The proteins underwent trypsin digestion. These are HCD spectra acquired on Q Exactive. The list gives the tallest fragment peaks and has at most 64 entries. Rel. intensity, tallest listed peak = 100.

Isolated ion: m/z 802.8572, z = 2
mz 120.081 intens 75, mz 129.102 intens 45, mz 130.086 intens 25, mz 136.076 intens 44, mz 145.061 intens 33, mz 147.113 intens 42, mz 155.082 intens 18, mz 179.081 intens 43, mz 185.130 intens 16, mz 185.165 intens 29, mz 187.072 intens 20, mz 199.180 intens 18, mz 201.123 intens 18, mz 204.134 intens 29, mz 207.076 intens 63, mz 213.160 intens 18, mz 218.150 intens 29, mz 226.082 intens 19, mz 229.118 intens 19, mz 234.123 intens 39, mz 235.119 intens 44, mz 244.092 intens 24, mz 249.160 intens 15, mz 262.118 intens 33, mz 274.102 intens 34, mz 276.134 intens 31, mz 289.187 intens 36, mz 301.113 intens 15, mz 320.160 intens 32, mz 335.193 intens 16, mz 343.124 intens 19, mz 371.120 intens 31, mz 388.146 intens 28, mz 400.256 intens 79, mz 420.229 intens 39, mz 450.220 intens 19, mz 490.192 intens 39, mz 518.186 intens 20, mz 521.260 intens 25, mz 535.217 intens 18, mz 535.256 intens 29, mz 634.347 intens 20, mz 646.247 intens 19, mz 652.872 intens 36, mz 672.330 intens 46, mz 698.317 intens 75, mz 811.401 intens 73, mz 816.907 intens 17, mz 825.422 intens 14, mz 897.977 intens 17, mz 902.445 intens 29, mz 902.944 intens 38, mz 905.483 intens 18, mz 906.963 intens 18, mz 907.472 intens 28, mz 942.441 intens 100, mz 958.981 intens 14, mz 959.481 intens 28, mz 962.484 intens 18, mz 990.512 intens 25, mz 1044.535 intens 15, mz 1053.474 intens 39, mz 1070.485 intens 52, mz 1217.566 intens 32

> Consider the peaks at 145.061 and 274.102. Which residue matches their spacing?
The peaks are 129.041 apart, matching glutamate (E) with residue mass 129.043.

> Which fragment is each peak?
[(147.113, "y1"), (218.150, "y2"), (289.187, "y3"), (420.229, "y4"), (535.256, "y5"), (698.317, "y6"), (811.401, "y7"), (942.441, "y8"), (1217.566, "y10"), (145.061, "b2"), (274.102, "b3"), (388.146, "b4"), (535.217, "b5"), (129.102, "y1-H2O"), (130.086, "y1-NH3"), (201.123, "y2-NH3"), (1053.474, "y9-NH3"), (371.120, "b4-NH3"), (518.186, "b5-NH3"), (646.247, "b6-NH3"), (187.072, "int. GE"), (226.082, "int. EN-H2O"), (234.123, "int. NF-CO"), (244.092, "int. EN"), (262.118, "int. NF"), (276.134, "int. FQ"), (301.113, "int. GEN"), (120.081, "F immonium"), (136.076, "Y immonium")]

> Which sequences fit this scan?
SGENFQMLYDMAAK, 0.99